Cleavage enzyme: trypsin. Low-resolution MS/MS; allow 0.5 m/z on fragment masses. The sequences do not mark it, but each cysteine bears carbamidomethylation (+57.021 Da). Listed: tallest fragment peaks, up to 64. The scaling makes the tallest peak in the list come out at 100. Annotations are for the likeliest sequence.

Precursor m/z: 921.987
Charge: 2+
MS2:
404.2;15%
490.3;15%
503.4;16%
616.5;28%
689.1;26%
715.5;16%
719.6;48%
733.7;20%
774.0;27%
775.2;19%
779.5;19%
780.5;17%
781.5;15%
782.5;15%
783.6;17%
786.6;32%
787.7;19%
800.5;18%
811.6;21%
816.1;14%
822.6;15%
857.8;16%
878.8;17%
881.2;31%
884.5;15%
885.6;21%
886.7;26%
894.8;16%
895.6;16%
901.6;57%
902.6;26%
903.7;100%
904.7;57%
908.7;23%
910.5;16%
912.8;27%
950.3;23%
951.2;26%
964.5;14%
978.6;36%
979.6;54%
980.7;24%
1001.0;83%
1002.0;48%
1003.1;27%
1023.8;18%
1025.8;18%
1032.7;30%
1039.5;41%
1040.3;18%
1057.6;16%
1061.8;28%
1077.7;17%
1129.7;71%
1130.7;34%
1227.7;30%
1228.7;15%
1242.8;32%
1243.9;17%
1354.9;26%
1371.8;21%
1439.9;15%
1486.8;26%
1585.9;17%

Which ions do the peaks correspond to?
m/z 404.2: y4
m/z 503.4: y5
m/z 616.5: y6
m/z 715.5: y7
m/z 786.6: y8
m/z 787.7: y8 iso1
m/z 857.8: y16++
m/z 901.6: y9
m/z 902.6: y9 iso1
m/z 1039.5: b9-H2O
m/z 1040.3: b9-H2O iso1
m/z 1057.6: b9
m/z 1129.7: y11
m/z 1130.7: y11 iso1
m/z 1227.7: b11
m/z 1228.7: b11 iso1
m/z 1242.8: y12
m/z 1243.9: y12 iso1
m/z 1371.8: y13
m/z 1439.9: b13
m/z 1486.8: y14
m/z 1585.9: y15

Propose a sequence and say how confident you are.
EKVDEIEVDAVLVATGR (0.99)

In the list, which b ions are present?
b9, b11 and b13.

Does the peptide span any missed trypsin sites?
1 (after K2).

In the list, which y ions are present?
y4, y5, y6, y7, y8, y9, y11, y12, y13, y14, y15 and y16.

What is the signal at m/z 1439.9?
That peak, m/z 1439.9, is b13: the first 13 residues (EKVDEIEVDAVLV), charge 1+.